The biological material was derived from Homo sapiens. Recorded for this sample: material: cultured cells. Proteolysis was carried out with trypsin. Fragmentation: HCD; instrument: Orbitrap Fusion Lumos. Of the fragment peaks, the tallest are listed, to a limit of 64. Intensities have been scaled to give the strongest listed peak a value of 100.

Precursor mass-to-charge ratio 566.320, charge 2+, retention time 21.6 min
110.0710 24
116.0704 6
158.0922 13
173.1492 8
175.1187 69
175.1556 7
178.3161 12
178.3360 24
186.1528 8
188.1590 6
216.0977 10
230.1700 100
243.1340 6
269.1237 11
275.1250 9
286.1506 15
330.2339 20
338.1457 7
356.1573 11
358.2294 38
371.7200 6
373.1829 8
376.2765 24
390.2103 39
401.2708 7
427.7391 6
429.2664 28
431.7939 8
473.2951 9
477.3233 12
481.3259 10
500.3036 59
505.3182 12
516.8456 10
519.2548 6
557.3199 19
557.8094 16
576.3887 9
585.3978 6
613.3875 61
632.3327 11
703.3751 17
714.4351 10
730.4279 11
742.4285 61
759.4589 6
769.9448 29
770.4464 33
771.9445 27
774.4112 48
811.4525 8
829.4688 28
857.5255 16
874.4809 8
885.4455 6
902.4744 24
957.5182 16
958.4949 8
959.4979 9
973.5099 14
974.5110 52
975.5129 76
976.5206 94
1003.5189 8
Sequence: (+229.16)-QAALESQR
How sure: near certain, 99%
Modified residues: a TMT 6/10/11-plex tag on the N-terminus
Intensity explained: 52%
Bonds covered: 7 of 7
Source protein: Rabenosyn-5 (RBSN, Q9H1K0)
Precursor neutral mass: 1130.625 Da
Residues whose order the peaks leave open: none
Assignments: 175.1187 [y1], 390.2103 [y3], 519.2548 [y4], 632.3327 [y5], 703.3751 [y6], 774.4112 [y7], 358.2294 [b1], 429.2664 [b2], 500.3036 [b3], 613.3875 [b4], 742.4285 [b5], 829.4688 [b6], 957.5182 [b7], 158.0922 [y1-NH3], 286.1506 [y2-NH3], 373.1829 [y3-NH3], 811.4525 [b6-H2O], 330.2339 [a1], 401.2708 [a2], 714.4351 [a5], 557.3199 [p-H2O²⁺], 557.8094 [p-NH3²⁺], 216.0977 [SQ internal], 243.1340 [LE internal], 230.1700 [intact tag]